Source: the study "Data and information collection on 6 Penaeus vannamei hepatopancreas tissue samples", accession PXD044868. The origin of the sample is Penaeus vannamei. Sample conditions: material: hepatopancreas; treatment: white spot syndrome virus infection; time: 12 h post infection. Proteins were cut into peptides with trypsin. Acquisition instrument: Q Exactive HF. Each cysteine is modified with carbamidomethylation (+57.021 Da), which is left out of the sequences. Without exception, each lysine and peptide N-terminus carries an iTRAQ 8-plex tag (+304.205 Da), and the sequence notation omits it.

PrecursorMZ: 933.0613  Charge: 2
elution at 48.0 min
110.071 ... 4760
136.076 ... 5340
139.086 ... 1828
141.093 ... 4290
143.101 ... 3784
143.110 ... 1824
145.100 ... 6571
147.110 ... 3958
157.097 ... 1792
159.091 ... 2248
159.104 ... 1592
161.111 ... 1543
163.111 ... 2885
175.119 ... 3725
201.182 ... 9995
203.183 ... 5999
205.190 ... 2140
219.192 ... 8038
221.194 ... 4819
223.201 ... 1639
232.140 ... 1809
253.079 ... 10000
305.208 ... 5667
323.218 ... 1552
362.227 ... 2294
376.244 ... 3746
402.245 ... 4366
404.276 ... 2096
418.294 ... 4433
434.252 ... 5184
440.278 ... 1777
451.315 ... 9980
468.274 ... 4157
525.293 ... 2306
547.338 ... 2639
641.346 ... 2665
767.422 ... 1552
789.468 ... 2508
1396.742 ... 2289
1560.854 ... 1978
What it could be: {"EILEVNLEAVK": "90%"}
PTMs: only the fixed ones; Monoisotopic mass: 1864.1131 Da; Error: -2.7 ppm; Share of listed intensity explained: 13%; Bond coverage: 4 of 10; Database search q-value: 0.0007; Protein: Uncharacterized protein (C7M84_011187, A0A423T266); Organism: Penaeus vannamei; Precursor neutral mass: 1864.108 Da; Order not shown by the fragments: L3-E4, V5-V10
Annotated peaks:
434.252 b1
451.315 y1
547.338 b2
789.468 b4